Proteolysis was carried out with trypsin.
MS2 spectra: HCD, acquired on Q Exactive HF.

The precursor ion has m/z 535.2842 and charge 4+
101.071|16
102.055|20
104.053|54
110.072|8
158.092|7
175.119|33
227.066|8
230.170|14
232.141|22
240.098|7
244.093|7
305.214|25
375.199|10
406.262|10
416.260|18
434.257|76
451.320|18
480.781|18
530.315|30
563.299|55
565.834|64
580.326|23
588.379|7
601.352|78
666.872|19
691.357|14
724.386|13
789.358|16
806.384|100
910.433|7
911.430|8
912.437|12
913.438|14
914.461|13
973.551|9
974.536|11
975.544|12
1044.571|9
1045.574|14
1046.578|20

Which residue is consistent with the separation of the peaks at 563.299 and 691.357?
The gap equals 128.058 and corresponds to glutamine (Q), which has a residue mass of 128.059.

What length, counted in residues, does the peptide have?
Number of residues: 13.

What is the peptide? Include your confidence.
[TMTpro]-EEQDMAAVESHK[TMTpro]R [0.99]

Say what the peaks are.
b4: 806.384
y8(2+): 601.352
b1: 434.257
y7(2+): 565.834
b2: 563.299
imm. M: 104.053
y1: 175.119
y6(2+): 530.315
tag ion: 305.214
imm. E: 102.055
y9(2+): 666.872
y4(2+): 416.260
y5(2+): 480.781
imm. Q: 101.071
b4-NH3: 789.358
b3: 691.357
y10(2+): 724.386
a1: 406.262
imm. H: 110.072
int(QD): 244.093
y1-NH3: 158.092

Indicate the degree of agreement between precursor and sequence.
Calculated m/z: 535.2844; error: -0.3 ppm.